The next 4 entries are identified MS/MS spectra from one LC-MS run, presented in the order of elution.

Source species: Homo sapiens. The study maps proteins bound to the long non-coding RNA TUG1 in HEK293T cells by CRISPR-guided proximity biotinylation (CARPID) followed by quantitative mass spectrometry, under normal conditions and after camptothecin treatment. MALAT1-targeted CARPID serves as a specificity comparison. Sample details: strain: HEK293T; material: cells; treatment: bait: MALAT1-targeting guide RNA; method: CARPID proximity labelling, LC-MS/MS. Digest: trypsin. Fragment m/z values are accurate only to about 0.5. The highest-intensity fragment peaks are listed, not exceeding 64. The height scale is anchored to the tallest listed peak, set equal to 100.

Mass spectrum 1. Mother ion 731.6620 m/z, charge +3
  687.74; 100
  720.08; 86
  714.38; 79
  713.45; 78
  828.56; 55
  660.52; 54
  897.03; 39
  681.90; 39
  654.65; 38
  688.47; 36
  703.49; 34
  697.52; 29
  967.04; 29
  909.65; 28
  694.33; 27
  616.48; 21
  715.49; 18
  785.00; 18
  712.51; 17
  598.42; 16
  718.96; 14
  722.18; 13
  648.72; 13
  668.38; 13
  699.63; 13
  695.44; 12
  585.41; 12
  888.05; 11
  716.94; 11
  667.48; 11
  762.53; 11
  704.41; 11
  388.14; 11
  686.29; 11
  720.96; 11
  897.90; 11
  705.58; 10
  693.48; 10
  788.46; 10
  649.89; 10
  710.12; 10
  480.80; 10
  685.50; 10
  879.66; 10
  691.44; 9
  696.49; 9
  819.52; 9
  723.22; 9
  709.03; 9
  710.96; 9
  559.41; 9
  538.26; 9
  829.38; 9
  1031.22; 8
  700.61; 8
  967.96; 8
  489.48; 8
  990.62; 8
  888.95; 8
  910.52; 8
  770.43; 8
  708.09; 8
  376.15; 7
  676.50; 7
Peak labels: {"y3+": 376.15, "y8++": 489.48, "y11++": 654.65, "y12++": 703.49, "y13++": 785.00, "y14++": 828.56, "y15++": 897.03, "y16+++": 660.52, "b4+": 538.26, "b6+": 788.46, "b15++": 909.65, "b16++": 967.04, "b17++": 1031.22, "b17+++": 687.74, "b6-H2O+": 770.43}
Proposed sequence: LTWHSYPSEDDDKKDDKN
Match probability: 99%

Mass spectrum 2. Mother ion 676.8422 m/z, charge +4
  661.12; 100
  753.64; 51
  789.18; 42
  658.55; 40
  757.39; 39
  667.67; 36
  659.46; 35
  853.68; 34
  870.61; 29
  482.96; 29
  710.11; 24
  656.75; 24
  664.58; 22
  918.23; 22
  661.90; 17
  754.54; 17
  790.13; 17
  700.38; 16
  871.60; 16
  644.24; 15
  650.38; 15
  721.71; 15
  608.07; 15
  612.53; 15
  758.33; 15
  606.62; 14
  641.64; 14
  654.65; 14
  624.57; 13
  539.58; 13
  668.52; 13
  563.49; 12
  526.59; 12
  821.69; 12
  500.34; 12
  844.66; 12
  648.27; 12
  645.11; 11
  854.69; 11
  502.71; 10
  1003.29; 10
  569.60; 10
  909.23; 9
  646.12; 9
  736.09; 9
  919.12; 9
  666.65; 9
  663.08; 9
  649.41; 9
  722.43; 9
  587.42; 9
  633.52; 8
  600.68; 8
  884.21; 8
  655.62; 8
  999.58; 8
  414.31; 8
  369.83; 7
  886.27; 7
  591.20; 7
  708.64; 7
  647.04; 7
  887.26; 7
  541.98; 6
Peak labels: {"y4+": 414.31, "y7++": 369.83, "y13++": 710.11, "y14++": 753.64, "y15++": 789.18, "y16++": 853.68, "y17++": 918.23, "y19++": 1003.29, "b5+": 587.42, "b6+": 700.38, "b7+": 757.39, "b8+": 870.61, "b9+": 999.58, "b19+++": 708.64, "b4+ or b9++": 500.34, "b7+ M+1": 758.33, "b8+ M+1": 871.60}
Proposed sequence: REVDSIGLEEASGM(ox)HLPERPAAAPR
Match probability: 99%

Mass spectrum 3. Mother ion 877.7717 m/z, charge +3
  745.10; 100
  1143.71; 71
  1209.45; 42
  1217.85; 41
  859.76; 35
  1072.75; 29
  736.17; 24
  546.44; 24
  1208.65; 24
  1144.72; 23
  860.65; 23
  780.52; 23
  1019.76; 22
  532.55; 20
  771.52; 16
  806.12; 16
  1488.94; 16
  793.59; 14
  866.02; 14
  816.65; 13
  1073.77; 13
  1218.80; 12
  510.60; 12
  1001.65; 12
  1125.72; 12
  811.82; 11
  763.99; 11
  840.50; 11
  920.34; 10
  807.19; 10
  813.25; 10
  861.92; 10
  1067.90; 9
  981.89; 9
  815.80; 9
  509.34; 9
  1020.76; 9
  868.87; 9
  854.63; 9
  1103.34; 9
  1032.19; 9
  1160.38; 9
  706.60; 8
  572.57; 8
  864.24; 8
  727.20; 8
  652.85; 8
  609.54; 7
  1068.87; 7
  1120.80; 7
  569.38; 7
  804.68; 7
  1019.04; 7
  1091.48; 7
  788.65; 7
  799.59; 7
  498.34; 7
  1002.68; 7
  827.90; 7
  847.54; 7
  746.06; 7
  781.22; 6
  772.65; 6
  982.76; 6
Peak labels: {"y5+": 609.54, "y6+": 706.60, "y7+": 793.59, "y9+": 1019.76, "y9++": 510.60, "y10+": 1120.80, "y11+": 1217.85, "y14+": 1488.94, "y14++": 745.10, "y15++": 780.52, "y19++": 981.89, "y20++": 1032.19, "y21++": 1067.90, "y22++": 1103.34, "y25++": 1209.45, "b7+": 498.34, "b8+": 569.38, "b12+": 1001.65, "b13+": 1072.75, "b14+": 1143.71, "b14++": 572.57, "b21++": 920.34, "y14-H2O++": 736.17, "y15-H2O++": 771.52, "b10-H2O+": 799.59, "b14-H2O+": 1125.72, "y9+ M+1": 1020.76, "b13+ M+1": 1073.77, "b14+ M+1": 1144.72, "y11+ M+1": 1218.80}
Proposed sequence: AAAAAAAATM(ox)ALAAPSSPTPESPTM(ox)LTK
Match probability: 99%

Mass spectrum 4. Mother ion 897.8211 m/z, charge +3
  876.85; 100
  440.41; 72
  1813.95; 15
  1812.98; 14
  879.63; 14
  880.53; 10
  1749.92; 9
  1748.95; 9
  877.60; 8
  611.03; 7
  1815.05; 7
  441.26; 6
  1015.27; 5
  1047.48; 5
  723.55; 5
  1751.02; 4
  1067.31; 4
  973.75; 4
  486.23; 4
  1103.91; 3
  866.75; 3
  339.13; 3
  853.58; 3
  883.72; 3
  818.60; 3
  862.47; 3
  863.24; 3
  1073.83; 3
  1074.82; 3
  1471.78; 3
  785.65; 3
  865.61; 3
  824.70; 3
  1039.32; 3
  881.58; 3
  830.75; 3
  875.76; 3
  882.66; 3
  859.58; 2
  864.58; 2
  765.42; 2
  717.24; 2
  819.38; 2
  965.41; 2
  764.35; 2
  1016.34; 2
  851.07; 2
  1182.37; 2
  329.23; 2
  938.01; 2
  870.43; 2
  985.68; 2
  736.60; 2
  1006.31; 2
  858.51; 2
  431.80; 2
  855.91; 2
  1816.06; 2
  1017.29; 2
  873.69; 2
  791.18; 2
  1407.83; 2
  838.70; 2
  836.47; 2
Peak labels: {"y3+": 329.23, "y8+": 879.63, "y8++": 440.41, "y11++": 611.03, "y13++": 717.24, "y17++": 938.01, "y18++": 973.75, "b3+": 339.13, "b4+": 486.23, "b13+": 1471.78, "b13++": 736.60, "b16+": 1812.98, "b21++": 1182.37, "b8-H2O+": 870.43, "y8+ M+1": 880.53, "b16+ M+1": 1813.95}
Proposed sequence: (pyro)-QQVFIM(ox)AATNRPDIIDPAILRPGR
Match probability: 90%